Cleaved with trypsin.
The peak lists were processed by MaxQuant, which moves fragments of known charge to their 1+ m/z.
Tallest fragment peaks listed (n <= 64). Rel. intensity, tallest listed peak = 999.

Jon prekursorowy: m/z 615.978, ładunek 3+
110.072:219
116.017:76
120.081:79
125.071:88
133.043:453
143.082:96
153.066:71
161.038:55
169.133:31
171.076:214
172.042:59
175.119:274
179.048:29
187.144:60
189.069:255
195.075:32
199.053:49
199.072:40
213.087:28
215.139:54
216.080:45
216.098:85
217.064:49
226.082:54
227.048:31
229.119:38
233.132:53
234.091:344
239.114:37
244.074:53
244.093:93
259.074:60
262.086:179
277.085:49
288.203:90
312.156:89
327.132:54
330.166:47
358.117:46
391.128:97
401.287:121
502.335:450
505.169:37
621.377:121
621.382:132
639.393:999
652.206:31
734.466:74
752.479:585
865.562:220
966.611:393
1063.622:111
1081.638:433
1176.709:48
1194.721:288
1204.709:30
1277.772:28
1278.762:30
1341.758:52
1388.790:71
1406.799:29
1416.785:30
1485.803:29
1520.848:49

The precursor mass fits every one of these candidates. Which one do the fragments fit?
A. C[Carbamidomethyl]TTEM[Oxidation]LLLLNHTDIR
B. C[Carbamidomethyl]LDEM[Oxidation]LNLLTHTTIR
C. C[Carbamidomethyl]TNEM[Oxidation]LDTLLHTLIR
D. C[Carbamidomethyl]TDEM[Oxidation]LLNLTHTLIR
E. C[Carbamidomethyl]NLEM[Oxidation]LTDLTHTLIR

C[Carbamidomethyl]TNEM[Oxidation]LDTLLHTLIR, choice C. Matched b and y ions per candidate: 3 for A, 2 for B, 14 for C, 6 for D and 5 for E.

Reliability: 0.99
Peak assignments:
Imm-H 110.072
a1 133.043
y1 175.119
internal TL-CO 187.144
internal TL 215.139
internal TN 216.098
internal NE-H2O 226.082
internal LD 229.119
a2 234.091
internal HT 239.114
b2-H2O 244.074
internal NE 244.093
internal EM[Oxidation]-H2O 259.074
b2 262.086
internal EM[Oxidation] 277.085
y2 288.203
internal LDT-H2O 312.156
internal LDT 330.166
b3-H2O 358.117
internal NEM[Oxidation] 391.128
y3 401.287
y4 502.335
b4 505.169
y5-H2O 621.382
y5 639.393
b5 652.206
y6-H2O 734.466
y6 752.479
y7 865.562
y8 966.611
y9-H2O 1063.622
y9 1081.638
y10-H2O 1176.709
y10 1194.721
y11 1341.758
y12-CH4SO 1406.799
y13-CH4SO 1520.848